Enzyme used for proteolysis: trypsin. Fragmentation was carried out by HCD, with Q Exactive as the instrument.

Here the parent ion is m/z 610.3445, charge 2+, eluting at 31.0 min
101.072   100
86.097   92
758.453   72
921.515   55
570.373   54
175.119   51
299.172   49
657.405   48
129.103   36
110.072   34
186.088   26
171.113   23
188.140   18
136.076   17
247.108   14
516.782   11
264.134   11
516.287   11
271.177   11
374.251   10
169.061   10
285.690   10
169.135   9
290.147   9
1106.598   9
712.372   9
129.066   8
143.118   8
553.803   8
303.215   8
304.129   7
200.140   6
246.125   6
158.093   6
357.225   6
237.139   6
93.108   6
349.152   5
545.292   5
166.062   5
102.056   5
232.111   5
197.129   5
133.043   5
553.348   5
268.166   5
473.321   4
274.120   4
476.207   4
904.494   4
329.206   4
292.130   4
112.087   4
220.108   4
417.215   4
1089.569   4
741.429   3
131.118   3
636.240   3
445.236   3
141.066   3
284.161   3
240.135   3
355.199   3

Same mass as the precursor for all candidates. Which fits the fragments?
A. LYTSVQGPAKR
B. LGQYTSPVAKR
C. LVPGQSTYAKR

Answer: B, LGQYTSPVAKR. Count of matched b and y ions: 5 for A, 14 for B and 5 for C.

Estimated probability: 99%
Interpreted peaks:
Q immonium	101.072
L/I immonium	86.097
y7	758.453
y8	921.515
y5	570.373
y1	175.119
b3	299.172
y6	657.405
internal GQ	186.088
b2	171.113
Y immonium	136.076
y9-17^2	516.782
internal QY-28	264.134
y9-18^2	516.287
a3	271.177
y3	374.251
y5^2	285.690
internal PV-28	169.135
y10	1106.598
a2	143.118
y10^2	553.803
y2	303.215
internal AK	200.140
y1-17	158.093
y3-17	357.225
internal GQY	349.152
y10-17^2	545.292
internal PV	197.129
y5-17	553.348
internal PVA	268.166
y4	473.321
y8-17	904.494
y6^2	329.206
internal QY	292.130
R-17 immonium	112.087
y10-17	1089.569
y7-17	741.429
internal SPV	284.161
internal SPVA	355.199